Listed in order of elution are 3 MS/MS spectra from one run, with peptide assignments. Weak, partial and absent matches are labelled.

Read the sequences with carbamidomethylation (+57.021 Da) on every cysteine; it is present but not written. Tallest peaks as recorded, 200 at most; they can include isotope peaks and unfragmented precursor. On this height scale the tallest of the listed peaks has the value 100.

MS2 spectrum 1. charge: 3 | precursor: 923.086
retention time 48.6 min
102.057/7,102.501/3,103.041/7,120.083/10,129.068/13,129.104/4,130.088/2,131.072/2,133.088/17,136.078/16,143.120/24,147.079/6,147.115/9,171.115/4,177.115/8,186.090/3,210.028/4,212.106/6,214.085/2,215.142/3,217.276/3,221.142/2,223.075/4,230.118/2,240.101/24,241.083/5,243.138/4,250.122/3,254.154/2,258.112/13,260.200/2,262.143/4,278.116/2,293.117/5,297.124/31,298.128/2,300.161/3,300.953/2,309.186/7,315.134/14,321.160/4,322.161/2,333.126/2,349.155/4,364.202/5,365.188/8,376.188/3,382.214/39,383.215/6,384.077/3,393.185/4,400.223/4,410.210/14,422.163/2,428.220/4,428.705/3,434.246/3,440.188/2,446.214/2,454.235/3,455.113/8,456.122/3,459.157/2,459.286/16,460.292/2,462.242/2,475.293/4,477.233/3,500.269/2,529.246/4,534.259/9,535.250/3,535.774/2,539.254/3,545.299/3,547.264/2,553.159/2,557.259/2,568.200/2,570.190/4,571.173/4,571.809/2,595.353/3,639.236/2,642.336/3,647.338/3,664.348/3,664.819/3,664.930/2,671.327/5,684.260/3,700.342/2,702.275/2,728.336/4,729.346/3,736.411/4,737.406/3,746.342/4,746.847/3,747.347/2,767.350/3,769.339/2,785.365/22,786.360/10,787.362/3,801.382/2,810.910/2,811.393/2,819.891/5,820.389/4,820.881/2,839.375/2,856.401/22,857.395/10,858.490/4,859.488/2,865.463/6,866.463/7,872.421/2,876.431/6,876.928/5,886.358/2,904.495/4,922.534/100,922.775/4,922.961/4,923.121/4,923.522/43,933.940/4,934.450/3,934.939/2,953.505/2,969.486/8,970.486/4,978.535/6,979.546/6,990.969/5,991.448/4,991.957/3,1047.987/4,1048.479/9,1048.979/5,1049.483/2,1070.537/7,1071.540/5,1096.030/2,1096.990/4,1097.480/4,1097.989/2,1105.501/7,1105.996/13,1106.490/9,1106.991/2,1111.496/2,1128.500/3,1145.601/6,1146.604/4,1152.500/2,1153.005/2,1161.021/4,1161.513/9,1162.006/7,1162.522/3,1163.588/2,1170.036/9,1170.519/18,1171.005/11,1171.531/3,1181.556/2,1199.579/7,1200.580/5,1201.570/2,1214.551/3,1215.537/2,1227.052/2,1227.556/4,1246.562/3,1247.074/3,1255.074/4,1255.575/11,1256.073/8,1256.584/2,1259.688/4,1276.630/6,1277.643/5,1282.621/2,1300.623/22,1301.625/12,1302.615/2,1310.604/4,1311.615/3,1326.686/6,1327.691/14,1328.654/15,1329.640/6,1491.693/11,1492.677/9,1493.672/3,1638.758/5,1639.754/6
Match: EQGIEDN[Deamidated]NDLFYEETLAGGHGTNDK, uncertain, 45%; or EQGIEDNNDLFYEETLAGGHGTNDK at M+1, outside chance, 30%; or EQGIEDNN[Deamidated]DLFYEETLAGGHGTNDK, outside chance, 25%
Explained peaks, taking the likeliest candidate: 102.06 a1, 120.08 F immonium, 129.07 internal-AG, 129.10 y1-H2O, 130.09 y1-NH3, 136.08 Y immonium, 143.12 internal-GI-CO, 147.12 y1, 171.12 internal-GI, 186.09 internal-QG, 215.14 internal-TL, 230.12 a2, 240.10 b2-H2O, 241.08 b2-NH3, 243.14 internal-IE, 258.11 b2, 262.14 y2, 293.12 internal-YE, 297.12 b3-H2O, 298.13 b3-H2O isotope, 300.16 internal-GIE, 315.13 b3, 376.19 y3, 393.19 y8++, 400.22 a4, 410.21 b4-H2O, 422.16 internal-YEE, 428.22 b4, 428.71 y9++, 440.19 internal-FYE, 477.23 y4, 534.26 y5, 535.77 y11++, 539.25 b5-H2O, 557.26 b5, 664.82 y13++, 671.33 y6, 728.34 y7, 729.35 y7 isotope, 746.34 y14++, 746.85 y14++ isotope, 747.35 y14++ 2nd isotope, 767.35 y8-H2O, 785.37 y8, 819.89 y15++, 820.39 y15++ isotope, 839.38 y9-NH3, 856.40 y9, 876.43 y16++, 876.93 y16++ isotope, 933.94 y17++, 934.45 y17++ isotope, 969.49 y10, 970.49 y10 isotope, 990.97 y18++, 1048.48 y19++, 1048.98 y19++ isotope, 1049.48 y19++ 2nd isotope, 1070.54 y11, 1071.54 y11 isotope, 1096.99 y20-H2O++, 1106.00 y20++, 1106.49 y20++ isotope, 1106.99 y20++ 2nd isotope, 1161.51 y21-H2O++, 1162.01 y21-H2O++ isotope, 1170.52 y21++, 1199.58 y12, 1200.58 y12 isotope, 1227.05 y22++, 1227.56 y22++ isotope, 1246.56 y23-H2O++, 1247.07 y23-H2O++ isotope, 1255.58 y23++, 1256.07 y23++ isotope, 1256.58 y23++ 2nd isotope, 1310.60 y13-H2O, 1311.62 y13-H2O isotope, 1491.69 y14, 1638.76 y15, 1639.75 y15 isotope

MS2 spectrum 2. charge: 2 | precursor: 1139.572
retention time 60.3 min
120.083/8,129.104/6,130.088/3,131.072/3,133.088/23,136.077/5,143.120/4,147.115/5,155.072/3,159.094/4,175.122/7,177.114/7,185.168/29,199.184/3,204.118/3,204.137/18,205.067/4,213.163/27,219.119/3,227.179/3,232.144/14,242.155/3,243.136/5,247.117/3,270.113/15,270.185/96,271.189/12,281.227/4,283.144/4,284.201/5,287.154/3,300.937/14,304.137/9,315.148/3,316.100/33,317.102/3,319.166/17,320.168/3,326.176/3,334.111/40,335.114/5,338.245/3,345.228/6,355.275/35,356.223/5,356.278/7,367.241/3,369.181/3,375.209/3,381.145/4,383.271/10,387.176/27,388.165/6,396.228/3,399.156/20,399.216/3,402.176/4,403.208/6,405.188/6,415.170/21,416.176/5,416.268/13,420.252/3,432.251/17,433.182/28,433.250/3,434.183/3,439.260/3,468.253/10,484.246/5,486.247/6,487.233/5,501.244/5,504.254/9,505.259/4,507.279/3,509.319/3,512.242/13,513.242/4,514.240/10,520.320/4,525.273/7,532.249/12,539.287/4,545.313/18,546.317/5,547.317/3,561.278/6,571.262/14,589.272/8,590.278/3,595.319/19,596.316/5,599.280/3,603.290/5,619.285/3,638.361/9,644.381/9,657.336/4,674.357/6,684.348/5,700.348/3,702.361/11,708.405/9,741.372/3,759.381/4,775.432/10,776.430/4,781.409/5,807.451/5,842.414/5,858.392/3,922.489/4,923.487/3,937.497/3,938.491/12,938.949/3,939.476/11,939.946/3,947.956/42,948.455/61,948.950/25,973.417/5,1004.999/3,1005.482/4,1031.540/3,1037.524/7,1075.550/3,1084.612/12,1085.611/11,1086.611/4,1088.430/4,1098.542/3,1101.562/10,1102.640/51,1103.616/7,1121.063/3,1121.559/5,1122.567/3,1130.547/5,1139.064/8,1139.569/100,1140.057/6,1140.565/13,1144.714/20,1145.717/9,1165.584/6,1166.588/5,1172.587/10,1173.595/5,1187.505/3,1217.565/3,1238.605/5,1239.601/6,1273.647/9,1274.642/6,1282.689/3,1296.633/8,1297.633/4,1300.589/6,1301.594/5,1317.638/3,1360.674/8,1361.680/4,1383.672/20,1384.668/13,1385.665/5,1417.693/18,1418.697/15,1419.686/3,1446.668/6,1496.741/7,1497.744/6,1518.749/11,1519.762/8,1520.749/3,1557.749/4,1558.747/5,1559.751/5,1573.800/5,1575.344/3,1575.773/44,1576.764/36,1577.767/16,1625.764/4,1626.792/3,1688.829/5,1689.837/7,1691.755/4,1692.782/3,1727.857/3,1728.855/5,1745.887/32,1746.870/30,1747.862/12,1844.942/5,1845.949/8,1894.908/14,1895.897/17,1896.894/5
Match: EGM[Oxidation]VVGLGTGSTAYYMVEALGR at M+1, secure, 99%
Backbone bonds with an ion: 19 of 21
Explained peaks: 136.08 Y immonium, 175.12 y1, 232.14 y2, 242.16 internal-ALG, 270.11 b3-CH4SO, 270.19 internal-VGL, 271.19 internal-VGL isotope, 304.14 internal-GM[Oxidation]V, 316.10 b3-H2O, 317.10 b3-H2O isotope, 334.11 b3, 335.11 b3 isotope, 345.23 y3, 369.18 b4-CH4SO, 403.21 internal-GM[Oxidation]VV, 405.19 a4, 415.17 b4-H2O, 416.18 b4-H2O isotope, 416.27 y4, 433.18 b4, 434.18 b4 isotope, 468.25 b5-CH4SO, 504.25 a5, 505.26 a5 isotope, 514.24 b5-H2O, 525.27 b6-CH4SO, 532.25 b5, 545.31 y5, 546.32 y5 isotope, 547.32 y5 2nd isotope, 561.28 a6, 571.26 b6-H2O, 589.27 b6, 590.28 b6 isotope, 638.36 b7-CH4SO, 644.38 y6, 684.35 b7-H2O, 700.35 y13-H2O++, 702.36 b7, 741.37 b8-H2O, 759.38 b8, 775.43 y7, 776.43 y7 isotope, 842.41 b9-H2O, 938.49 y8, 1037.52 y20-NH3++, 1101.56 y9, 1130.55 p-NH3++, 1139.06 p++, 1139.57 p++ isotope, 1172.59 y10, 1173.60 y10 isotope, 1273.65 y11, 1274.64 y11 isotope, 1360.67 y12, 1361.68 y12 isotope, 1417.69 y13, 1418.70 y13 isotope, 1518.75 y14, 1519.76 y14 isotope, 1557.75 y15-H2O, 1558.75 y15-NH3, 1559.75 y15-NH3 isotope, 1575.77 y15, 1576.76 y15 isotope, 1577.77 y15 2nd isotope, 1727.86 y17-H2O, 1728.86 y17-NH3, 1745.89 y17, 1844.94 y18, 1845.95 y18 isotope

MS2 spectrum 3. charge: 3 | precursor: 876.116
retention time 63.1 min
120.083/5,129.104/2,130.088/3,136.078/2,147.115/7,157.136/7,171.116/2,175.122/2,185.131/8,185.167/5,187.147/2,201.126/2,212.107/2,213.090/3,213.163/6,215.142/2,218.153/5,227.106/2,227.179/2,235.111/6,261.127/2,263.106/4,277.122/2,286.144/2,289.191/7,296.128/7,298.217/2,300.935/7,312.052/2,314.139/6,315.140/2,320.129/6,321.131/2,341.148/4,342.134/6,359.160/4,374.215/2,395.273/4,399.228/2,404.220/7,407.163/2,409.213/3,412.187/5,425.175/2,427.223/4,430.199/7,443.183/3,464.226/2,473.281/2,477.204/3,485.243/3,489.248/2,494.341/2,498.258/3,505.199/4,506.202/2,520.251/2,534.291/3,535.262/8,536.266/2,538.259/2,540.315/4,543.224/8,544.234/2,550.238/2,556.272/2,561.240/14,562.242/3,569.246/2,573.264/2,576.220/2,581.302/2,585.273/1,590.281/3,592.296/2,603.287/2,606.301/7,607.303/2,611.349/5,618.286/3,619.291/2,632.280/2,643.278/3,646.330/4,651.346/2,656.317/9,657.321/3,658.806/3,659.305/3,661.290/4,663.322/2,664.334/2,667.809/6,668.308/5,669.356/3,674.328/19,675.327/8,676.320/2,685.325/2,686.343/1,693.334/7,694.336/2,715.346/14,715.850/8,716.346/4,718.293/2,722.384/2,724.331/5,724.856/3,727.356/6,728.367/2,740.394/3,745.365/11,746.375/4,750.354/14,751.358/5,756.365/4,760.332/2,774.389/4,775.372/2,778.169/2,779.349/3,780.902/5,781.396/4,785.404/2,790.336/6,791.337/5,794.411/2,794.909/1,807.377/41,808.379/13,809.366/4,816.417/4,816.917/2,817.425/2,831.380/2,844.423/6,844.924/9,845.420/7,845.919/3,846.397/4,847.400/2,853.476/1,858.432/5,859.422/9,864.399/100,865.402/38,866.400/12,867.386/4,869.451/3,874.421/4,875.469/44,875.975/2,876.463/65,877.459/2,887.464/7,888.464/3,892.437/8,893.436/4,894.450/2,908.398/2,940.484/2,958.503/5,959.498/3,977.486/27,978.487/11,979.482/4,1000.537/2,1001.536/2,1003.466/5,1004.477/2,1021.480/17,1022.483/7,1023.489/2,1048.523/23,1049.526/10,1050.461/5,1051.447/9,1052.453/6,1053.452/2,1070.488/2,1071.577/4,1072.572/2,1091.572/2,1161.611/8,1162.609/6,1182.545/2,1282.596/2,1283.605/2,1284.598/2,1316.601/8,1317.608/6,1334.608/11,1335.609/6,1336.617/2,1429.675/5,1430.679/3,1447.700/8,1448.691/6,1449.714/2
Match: AGTEAMIAFEP[Oxidation]DTIIALGGGSAMDAAK at M+2, probable, 90%
Backbone bonds with an ion: 20 of 26
Explained peaks: 120.08 F immonium, 129.10 y1-H2O, 130.09 y1-NH3, 147.12 y1, 157.14 internal-IA-CO, 171.12 internal-LG, 185.13 internal-IA, 187.15 internal-TI-CO, 201.13 y2-NH3, 212.11 b3-H2O, 215.14 internal-TI, 218.15 y2, 227.18 internal-II, 277.12 internal-FE, 289.19 y3, 298.22 internal-IIA, 341.15 b4-H2O, 359.16 b4, 404.22 y4, 412.19 b5-H2O, 430.20 b5, 489.25 y11++, 505.20 internal-FEP[Oxidation]D, 506.20 internal-FEP[Oxidation]D isotope, 535.26 y5, 536.27 y5 isotope, 561.24 b6, 562.24 b6 isotope, 606.30 y6, 607.30 y6 isotope, 646.33 a7, 656.32 b7-H2O, 657.32 b7-H2O isotope, 674.33 b7, 675.33 b7 isotope, 693.33 y7, 694.34 y7 isotope, 727.36 b8-H2O, 745.37 b8, 746.38 b8 isotope, 750.35 y8, 751.36 y8 isotope, 807.38 y9, 808.38 y9 isotope, 846.40 y10-H2O, 847.40 y10-H2O isotope, 864.40 y10, 865.40 y10 isotope, 866.40 y10 2nd isotope, 874.42 b9-H2O, 892.44 b9, 893.44 b9 isotope, 977.49 y11, 978.49 y11 isotope, 979.48 y11 2nd isotope, 1003.47 b10-H2O, 1004.48 b10-H2O isotope, 1021.48 b10, 1022.48 b10 isotope, 1023.49 b10 2nd isotope, 1048.52 y12, 1049.53 y12 isotope, 1161.61 y13, 1162.61 y13 isotope

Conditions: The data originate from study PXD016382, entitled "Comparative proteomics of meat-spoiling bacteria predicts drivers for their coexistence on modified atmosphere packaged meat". Recorded for this sample: material: bacterial cells; medium: meat simulation medium; time: exponential growth phase. Protease used: trypsin. How were the spectra acquired? On Q Exactive HF-X, using HCD.